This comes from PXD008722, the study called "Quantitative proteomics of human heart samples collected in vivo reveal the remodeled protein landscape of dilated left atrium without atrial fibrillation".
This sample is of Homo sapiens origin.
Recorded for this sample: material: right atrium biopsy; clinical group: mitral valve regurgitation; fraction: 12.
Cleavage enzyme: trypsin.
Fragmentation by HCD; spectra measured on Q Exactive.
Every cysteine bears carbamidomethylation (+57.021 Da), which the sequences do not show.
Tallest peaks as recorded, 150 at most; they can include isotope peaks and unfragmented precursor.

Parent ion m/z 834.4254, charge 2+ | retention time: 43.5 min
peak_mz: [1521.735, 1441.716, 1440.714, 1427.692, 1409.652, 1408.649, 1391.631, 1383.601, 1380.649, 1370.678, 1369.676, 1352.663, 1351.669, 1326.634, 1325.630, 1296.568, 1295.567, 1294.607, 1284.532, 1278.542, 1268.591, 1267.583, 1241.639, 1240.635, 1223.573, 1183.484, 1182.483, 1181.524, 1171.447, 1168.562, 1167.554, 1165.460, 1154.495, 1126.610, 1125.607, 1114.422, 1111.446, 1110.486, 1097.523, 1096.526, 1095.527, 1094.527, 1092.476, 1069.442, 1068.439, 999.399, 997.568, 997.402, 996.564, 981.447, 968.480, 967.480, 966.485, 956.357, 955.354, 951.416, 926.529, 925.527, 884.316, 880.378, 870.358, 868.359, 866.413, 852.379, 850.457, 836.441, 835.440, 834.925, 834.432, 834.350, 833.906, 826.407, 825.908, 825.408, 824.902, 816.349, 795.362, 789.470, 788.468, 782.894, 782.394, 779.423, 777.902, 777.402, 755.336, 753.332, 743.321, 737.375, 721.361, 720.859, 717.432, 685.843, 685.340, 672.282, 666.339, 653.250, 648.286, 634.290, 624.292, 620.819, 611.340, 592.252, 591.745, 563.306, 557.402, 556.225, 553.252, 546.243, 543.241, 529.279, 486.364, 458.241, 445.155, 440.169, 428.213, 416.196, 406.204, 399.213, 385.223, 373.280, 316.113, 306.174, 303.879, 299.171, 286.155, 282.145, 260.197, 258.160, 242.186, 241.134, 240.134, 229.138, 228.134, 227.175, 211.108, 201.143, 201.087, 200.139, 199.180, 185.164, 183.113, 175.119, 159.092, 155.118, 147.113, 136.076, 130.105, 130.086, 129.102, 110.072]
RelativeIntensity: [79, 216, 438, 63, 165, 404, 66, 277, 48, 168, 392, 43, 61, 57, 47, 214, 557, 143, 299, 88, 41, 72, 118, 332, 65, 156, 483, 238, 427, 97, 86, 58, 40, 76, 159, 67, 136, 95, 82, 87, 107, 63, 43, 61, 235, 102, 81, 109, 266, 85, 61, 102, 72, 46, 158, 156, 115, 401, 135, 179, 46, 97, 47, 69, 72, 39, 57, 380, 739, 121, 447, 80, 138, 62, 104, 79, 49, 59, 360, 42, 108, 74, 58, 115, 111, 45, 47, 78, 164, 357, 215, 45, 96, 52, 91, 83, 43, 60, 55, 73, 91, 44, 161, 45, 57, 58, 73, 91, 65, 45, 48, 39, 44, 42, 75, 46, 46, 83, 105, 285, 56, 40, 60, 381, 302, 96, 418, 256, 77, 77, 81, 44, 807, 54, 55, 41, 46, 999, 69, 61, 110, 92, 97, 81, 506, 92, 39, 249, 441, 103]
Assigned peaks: 147.113: y1 +K, 260.197: y2 +I, 373.280: y3 +L, 486.364: y4 +I, 557.402: y5 +A, 717.432: y6 +C, 788.468: y7 +A, 925.527: y8 +H, 996.564: y9 +A, 1125.607: y10 +E, 563.306: y10++, 1240.635: y11 +D, 620.819: y11++, 1369.676: y12 +E, 685.340: y12++, 1440.714: y13 +A, 720.859: y13++, 777.402: y14++ +L, 228.134: b2 +NL, 299.171: b3 +A, 428.213: b4 +E, 543.241: b5 +D, 672.282: b6 +E, 743.321: b7 +A, 880.378: b8 +H, 951.416: b9 +A, 1111.446: b10 +C, 556.225: b10++, 1182.483: b11 +A, 591.745: b11++, 1295.567: b12 +I, 648.286: b12++, 1408.649: b13 +L, 1521.735: b14 +I, 129.102: y1-H2O, 130.086: y1-NH3, 242.186: y2-H2O, 1351.669: y12-H2O, 211.108: b2-NH3, 282.145: b3-NH3, 1165.460: b11-NH3, 1278.542: b12-NH3, 1391.631: b13-NH3, 200.139: a2, 852.379: a8, 1154.495: a11, 1380.649: a13, 825.908: precursor-NH3++, 199.180: int(IL-CO), 201.087: int(AE), 227.175: int(IL), 316.113: int(AED), 416.196: int(ACAI), 440.169: int(AHAC), 445.155: int(AEDE), 458.241: int(CAIL), 110.072: immonium H, 130.105: y1-H2O iso1, 201.143: a2 iso1, 229.138: b2 iso1, 592.252: b11++ iso1, 685.843: y12++ iso1, 721.361: y13++ iso1, 777.902: y14++ iso1, 789.470: y7 iso1, 826.407: precursor-NH3++ iso1, 926.529: y8 iso1, 997.568: y9 iso1, 1126.610: y10 iso1, 1183.484: b11 iso1, 1241.639: y11 iso1, 1296.568: b12 iso1, 1352.663: y12-H2O iso1, 1370.678: y12 iso1, 1409.652: b13 iso1, 1441.716: y13 iso1
Top candidate: NLAEDEAHACAILIK, probability 99%
Precursor error: +0.8 ppm | Bond coverage: 14 of 14 | Source protein: Lethal(2) giant larvae protein homolog 1 (LLGL1, Q15334) | Organism: Homo sapiens | Measured neutral mass: 1666.836 Da | Order taken from the database: none